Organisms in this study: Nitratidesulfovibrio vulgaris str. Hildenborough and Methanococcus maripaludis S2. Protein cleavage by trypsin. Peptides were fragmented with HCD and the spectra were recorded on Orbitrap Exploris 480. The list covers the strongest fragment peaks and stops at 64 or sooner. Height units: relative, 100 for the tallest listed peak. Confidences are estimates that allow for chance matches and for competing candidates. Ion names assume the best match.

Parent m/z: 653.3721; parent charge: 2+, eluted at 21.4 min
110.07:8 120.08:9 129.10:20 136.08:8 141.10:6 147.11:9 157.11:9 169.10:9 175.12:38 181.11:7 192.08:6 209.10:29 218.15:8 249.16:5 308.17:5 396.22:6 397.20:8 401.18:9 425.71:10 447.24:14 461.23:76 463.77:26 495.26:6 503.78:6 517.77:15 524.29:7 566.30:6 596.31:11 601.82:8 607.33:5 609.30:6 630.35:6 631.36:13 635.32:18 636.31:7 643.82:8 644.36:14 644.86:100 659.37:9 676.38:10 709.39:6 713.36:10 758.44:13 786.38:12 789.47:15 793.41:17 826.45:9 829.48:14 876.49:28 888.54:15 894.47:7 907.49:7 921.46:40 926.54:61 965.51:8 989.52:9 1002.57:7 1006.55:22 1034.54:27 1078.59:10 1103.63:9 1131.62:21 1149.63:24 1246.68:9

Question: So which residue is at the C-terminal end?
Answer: R (arginine).

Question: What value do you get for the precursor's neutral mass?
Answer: Take the m/z, subtract 1.00728, multiply what remains by 2, and you get 1304.730 Da.

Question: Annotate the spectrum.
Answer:
  136.08 imm(Y)
  157.11 y1-H2O+
  175.12 y1+
  401.18 y3-NH3+
  566.30 b10++
  630.35 y5+
  644.36 p-H2O++
  644.86 p-NH3++
  676.38 b6+
  789.47 b7+
  888.54 b8+
  894.47 y7+
  965.51 y8+
  1002.57 b9+
  1078.59 y9+
  1103.63 a10+
  1131.62 b10+
  1149.63 y10+

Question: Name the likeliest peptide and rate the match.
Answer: RALATYLVNER
Confidence: secure
Probable second peptide in the scan: AHVERAEQIPAVQEALAK [z=3] - y1+ 147.11, b2+ 209.10, y2+ 218.15, b3+ 308.17, y6+ 659.37, y7+ 758.44, y8+ 829.48, b8+ 921.46, y9+ 926.54, b9+ 1034.54